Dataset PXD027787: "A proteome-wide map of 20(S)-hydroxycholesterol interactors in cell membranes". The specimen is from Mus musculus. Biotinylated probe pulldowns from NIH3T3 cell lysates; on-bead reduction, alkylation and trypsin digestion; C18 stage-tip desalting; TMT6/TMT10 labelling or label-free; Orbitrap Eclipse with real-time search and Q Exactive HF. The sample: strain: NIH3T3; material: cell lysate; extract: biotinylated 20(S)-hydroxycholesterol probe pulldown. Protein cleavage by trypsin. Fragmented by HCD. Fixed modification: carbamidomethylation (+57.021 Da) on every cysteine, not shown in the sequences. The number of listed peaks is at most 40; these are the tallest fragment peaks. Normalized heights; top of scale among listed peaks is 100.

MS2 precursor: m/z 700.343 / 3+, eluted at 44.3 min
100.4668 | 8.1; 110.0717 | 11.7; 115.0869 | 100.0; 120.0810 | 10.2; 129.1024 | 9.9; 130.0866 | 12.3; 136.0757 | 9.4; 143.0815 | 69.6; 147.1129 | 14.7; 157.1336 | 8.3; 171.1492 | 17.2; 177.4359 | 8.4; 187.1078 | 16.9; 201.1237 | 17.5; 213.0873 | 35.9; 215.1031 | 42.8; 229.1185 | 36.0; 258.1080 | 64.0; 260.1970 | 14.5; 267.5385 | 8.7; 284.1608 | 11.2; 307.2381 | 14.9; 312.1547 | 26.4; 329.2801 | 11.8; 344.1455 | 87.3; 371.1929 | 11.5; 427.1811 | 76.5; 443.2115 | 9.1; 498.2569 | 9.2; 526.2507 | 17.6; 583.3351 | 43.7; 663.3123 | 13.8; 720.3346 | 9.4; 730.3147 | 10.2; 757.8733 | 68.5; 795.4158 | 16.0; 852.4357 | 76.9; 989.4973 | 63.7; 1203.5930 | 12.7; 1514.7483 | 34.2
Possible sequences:
1. [Carbamyl]-VDIDVPDVDVHGPDWHLK | 0.75
2. anything else | 0.25
Fragment matches:
m/z 110.07: immonium H
m/z 115.09: a(1)
m/z 129.10: y(1)-H2O
m/z 130.09: y(1)-NH3
m/z 143.08: b(1)
m/z 147.11: y(1)
m/z 187.11: internal DV-CO
m/z 201.12: internal DI-CO
m/z 213.09: internal PD
m/z 215.10: internal DV
m/z 229.12: internal DI
m/z 258.11: b(2)
m/z 260.20: y(2)
m/z 312.15: internal DVP
m/z 344.15: internal DID
m/z 371.19: b(3)
m/z 427.18: internal DVPD
m/z 443.21: internal DIDV
m/z 526.25: internal PDVDV
m/z 583.34: y(4)
m/z 663.31: internal PDVDVH
m/z 757.87: y(13)++
m/z 795.42: y(6)
m/z 852.44: y(7)
m/z 989.50: y(8)
m/z 1203.59: y(10)
m/z 1514.75: y(13)